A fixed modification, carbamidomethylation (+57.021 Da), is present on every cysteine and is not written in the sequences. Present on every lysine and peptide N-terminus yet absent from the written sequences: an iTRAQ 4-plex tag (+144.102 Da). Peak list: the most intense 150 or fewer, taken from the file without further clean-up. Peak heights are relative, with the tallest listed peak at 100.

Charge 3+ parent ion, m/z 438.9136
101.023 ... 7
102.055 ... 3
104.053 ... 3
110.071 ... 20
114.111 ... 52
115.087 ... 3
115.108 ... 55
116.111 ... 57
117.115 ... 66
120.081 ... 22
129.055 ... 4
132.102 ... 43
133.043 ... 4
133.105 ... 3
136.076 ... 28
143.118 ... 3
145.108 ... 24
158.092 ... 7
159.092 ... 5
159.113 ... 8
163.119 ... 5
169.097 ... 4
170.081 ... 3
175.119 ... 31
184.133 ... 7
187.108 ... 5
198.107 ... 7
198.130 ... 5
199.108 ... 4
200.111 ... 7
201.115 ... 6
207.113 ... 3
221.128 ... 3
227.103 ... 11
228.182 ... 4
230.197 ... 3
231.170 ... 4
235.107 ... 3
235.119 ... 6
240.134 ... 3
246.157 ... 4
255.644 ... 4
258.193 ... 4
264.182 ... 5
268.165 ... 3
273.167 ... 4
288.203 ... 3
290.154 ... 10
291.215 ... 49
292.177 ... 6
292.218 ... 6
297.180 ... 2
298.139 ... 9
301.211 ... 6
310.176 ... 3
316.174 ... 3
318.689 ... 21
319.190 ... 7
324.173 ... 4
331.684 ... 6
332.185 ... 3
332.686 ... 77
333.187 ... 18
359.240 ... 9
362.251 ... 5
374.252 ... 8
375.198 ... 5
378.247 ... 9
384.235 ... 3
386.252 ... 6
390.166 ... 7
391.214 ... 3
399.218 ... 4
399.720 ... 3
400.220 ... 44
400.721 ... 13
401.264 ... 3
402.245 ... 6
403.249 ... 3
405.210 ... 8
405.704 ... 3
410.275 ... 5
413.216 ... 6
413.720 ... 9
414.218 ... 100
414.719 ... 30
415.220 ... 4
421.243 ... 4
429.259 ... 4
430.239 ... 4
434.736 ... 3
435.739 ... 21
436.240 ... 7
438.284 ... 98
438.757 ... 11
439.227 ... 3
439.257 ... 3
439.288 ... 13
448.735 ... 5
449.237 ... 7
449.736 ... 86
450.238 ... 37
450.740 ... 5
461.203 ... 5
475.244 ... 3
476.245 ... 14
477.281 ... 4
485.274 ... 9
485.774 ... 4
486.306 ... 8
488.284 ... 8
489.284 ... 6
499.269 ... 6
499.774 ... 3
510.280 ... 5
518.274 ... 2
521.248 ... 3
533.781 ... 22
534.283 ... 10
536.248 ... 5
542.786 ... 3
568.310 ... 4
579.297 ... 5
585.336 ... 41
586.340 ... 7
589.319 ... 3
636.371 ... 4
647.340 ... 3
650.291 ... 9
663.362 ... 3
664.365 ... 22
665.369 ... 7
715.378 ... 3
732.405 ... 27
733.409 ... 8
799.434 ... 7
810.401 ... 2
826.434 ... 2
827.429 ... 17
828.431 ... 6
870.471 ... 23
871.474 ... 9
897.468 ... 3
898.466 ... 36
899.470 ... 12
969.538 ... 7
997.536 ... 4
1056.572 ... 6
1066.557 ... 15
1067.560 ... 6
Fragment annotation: 102.055 = imm. E; 110.071 = imm. H; 114.111 = reporter ion; 115.108 = reporter ion; 116.111 = reporter ion; 117.115 = reporter ion; 132.102 = y1; 133.105 = y1 isotope; 136.076 = imm. Y; 145.108 = intact tag; 159.113 = internal VS-CO; 169.097 = internal VS-H2O; 187.108 = internal VS; 199.108 = internal PE-CO; 207.113 = internal YA-CO; 227.103 = internal PE; 231.170 = y2; 235.107 = internal YA; 235.119 = internal HP; 268.165 = b3++; 301.211 = b1; 324.173 = b4-NH3++; 332.686 = b4++; 333.187 = b4++ isotope; 390.166 = internal PEY; 405.210 = b5-H2O++; 405.704 = b5-NH3++; 410.275 = a2; 414.218 = b5++; 414.719 = b5++ isotope; 415.220 = b5++ 2nd isotope; 421.243 = b2-NH3; 449.736 = b6++; 450.238 = b6++ isotope; 450.740 = b6++ 2nd isotope; 461.203 = internal PEYA; 499.269 = b7++; 499.774 = b7++ isotope; 533.781 = b8-H2O++; 534.283 = b8-H2O++ isotope; 542.786 = b8++; 636.371 = a4; 647.340 = b4-NH3; 664.365 = b4; 665.369 = b4 isotope; 799.434 = a5; 810.401 = b5-NH3; 827.429 = b5; 828.431 = b5 isotope; 870.471 = a6; 871.474 = a6 isotope; 898.466 = b6; 899.470 = b6 isotope; 969.538 = a7; 997.536 = b7; 1066.557 = b8-H2O; 1067.560 = b8-H2O isotope
Top hit: RHPEYAVSVL, secure
Chemical formula: C57[13C]3H95N16[15N]O16
Calculated mass: 1313.7214 Da
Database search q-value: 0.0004
Source protein: Albumin (ALB, P02769)
Organism: Bos taurus
Precursor neutral mass: 1313.719 Da

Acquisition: The sample analysed here came from Mus musculus. Experimental condition: material: sperm; itraq mix: Cmtm4 knockout and wild type. Proteins were digested with trypsin. Note that the instrument was Q Exactive.